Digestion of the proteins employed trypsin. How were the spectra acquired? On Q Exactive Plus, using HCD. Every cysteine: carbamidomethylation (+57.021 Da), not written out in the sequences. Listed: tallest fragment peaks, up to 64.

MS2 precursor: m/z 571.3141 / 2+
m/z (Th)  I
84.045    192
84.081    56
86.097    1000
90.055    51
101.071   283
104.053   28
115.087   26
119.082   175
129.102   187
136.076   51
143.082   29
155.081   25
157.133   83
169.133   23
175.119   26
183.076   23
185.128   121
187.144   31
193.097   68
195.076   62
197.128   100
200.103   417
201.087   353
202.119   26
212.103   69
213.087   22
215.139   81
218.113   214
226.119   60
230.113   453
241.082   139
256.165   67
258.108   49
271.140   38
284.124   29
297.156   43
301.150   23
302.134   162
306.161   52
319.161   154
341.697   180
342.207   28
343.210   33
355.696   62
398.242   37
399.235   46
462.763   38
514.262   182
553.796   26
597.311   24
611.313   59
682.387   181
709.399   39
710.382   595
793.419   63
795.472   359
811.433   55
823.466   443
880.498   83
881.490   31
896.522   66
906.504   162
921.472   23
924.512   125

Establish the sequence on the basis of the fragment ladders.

The neutral mass calculated from the precursor m/z 571.3141 and charge 2+ is 1140.614 Da.

Reading from the C-terminal end, the y series starts at water plus a proton (19.018):
y1 90.055: +71.037 = A
y2 218.113: +128.058 = Q
y3 319.161: +101.048 = T
The whole peptide (MH+) lies 822.46 above the last y ion, matching an unresolved gap

b series read N-terminus first; origin at a proton (1.007):
b? 399.235: +398.228 = an unresolved gap
b? 514.262: +115.027 = D
b? 611.313: +97.051 = P
b? 710.382: +99.069 = V
b? 823.466: +113.084 = L/I
b? 924.512: +101.046 = T
Spacing between the final b ion and MH+ minus water: 199.10 = tentatively A + Q, order unknown

These singly charged ions give only part of the sequence: <398.228>DPVLTQA. I and L are not distinguished.

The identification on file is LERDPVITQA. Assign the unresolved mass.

398.228: LER, 398.228 by calculation
The whole peptide comes to 1140.614 Da, against 1140.614 measured.

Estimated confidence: 99%
Explained peaks: 90.055 = y1; 218.113 = y2; 319.161 = y3; 399.235 = b3; 514.262 = b4; 611.313 = b5; 306.161 = b5^2; 710.382 = b6; 355.696 = b6^2; 823.466 = b7; 924.512 = b8; 462.763 = b8^2; 200.103 = y2-H2O; 201.087 = y2-NH3; 301.150 = y3-H2O; 302.134 = y3-NH3; 881.490 = y8-H2O; 297.156 = b5-H2O^2; 906.504 = b8-H2O; 215.139 = a2; 682.387 = a6; 795.472 = a7; 896.522 = a8; 169.133 = internal PV-CO; 197.128 = internal PV; 202.119 = internal TQ-CO; 212.103 = internal TQ-H2O; 213.087 = internal DP; 230.113 = internal TQ; 84.045 = E-H2O immonium; 86.097 = L/I immonium; 101.071 = Q immonium